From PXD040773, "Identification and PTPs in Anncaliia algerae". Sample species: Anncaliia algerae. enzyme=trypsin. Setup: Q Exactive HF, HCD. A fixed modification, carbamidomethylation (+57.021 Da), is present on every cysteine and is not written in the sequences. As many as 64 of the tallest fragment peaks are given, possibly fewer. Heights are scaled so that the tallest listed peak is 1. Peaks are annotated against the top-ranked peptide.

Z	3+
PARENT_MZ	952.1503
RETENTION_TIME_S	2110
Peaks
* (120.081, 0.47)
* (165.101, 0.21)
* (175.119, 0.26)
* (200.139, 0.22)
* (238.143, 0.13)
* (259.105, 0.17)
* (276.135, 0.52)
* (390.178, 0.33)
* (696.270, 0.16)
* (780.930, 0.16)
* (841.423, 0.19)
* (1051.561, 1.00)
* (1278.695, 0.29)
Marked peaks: 175.119 is y1 +R, 841.423 is y6, 1051.561 is y8 +PI, 1278.695 is y10 +NL, 276.135 is b2 +FQ, 390.178 is b3 +N, 259.105 is b2-NH3, 120.081 is Imm-F
Interpretation: FQNIGENKETSQSINLPINLYFER, 90%
PTMs: none
Elemental formula: C127H196N34O41
Intensity explained: 79%
Cleavages seen: 6 of 23
Protein match: Uncharacterized protein (H312_00432, A0A059F4P1)
Location: 289-312
Observed mass: 2853.429 Da